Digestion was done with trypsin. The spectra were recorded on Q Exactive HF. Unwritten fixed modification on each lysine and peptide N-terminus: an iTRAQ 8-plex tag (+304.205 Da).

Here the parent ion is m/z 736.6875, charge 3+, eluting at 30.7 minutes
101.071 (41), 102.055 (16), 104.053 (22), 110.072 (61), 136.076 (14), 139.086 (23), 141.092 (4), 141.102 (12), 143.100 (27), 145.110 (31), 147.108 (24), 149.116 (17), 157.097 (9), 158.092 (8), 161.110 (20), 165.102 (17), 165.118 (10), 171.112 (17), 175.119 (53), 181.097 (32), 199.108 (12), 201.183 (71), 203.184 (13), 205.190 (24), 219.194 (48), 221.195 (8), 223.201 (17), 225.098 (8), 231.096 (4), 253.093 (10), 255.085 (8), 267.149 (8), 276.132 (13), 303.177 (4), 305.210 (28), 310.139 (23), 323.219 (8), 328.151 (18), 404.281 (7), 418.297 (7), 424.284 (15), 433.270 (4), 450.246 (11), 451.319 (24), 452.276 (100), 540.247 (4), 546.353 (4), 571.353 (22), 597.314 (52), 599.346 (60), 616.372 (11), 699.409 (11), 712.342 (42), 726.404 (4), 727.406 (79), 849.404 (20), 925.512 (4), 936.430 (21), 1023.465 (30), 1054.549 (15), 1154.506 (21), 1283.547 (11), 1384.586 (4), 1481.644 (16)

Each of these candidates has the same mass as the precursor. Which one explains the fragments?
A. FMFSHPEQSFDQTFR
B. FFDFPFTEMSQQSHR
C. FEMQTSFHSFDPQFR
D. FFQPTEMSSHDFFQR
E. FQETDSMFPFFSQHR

Option D: FFQPTEMSSHDFFQR. Matched b and y ions: 2 for A, 3 for B, 3 for C, 17 for D and 2 for E.

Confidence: near certain
Identified fragments:
175.119: y1
303.177: y2
450.246: y3
597.314: y4
712.342: y5
849.404: y6
936.430: y7
1023.465: y8
1154.506: y9
1283.547: y10
1384.586: y11
1481.644: y12
452.276: b1
599.346: b2
727.406: b3
925.512: b5
1054.549: b6
158.092: y1-NH3
424.284: a1
571.353: a2
699.409: a3
171.112: internal PT-CO
181.097: internal PT-H2O
199.108: internal PT
225.098: internal SH
231.096: internal TE
253.093: internal HD
276.132: internal FQ
310.139: internal PTE-H2O
328.151: internal PTE
101.071: imm(Q)
102.055: imm(E)
104.053: imm(M)
110.072: imm(H)
305.210: cleaved tag